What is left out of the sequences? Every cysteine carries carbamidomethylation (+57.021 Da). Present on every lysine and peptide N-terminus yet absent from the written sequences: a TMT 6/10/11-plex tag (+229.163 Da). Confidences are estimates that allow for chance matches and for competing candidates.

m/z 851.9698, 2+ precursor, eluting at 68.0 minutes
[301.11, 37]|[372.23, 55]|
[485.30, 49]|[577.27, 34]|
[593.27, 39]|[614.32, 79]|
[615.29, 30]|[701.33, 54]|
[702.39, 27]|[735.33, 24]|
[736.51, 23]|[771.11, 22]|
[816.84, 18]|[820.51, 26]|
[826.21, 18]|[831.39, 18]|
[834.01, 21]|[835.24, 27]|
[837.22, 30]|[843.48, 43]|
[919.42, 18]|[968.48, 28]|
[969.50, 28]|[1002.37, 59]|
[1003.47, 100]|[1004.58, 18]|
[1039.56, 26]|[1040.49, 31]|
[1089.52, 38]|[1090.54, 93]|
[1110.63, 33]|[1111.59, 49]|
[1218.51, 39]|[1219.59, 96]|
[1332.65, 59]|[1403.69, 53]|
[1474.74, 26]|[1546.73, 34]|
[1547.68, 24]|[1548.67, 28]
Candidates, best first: {"AAIESPAVAAPAYSR": "99%"}
Formula: C73[13C]4H124N19[15N]O23; Calculated monoisotopic mass: 1701.9253 Da; Share of listed intensity explained: 40%; Bonds covered: 8 of 14; Organism: Homo sapiens; Termini: one end was not made by the enzyme
Fragment matches: 301.11 = b1; 372.23 = b2; 485.30 = b3; 593.27 = y5; 614.32 = b4; 615.29 = b4 M+1; 701.33 = b5; 702.39 = b5 M+1; 735.33 = y7; 968.48 = b8; 1002.37 = y10; 1039.56 = b9; 1089.52 = y11; 1110.63 = b10; 1218.51 = y12

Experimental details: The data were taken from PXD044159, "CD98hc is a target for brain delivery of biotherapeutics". Species: Homo sapiens. Proteolytic enzyme: trypsin. Precursors were fragmented using CID; instrument: Orbitrap Fusion. Fragment masses are of low resolution, good to about 0.5 m/z.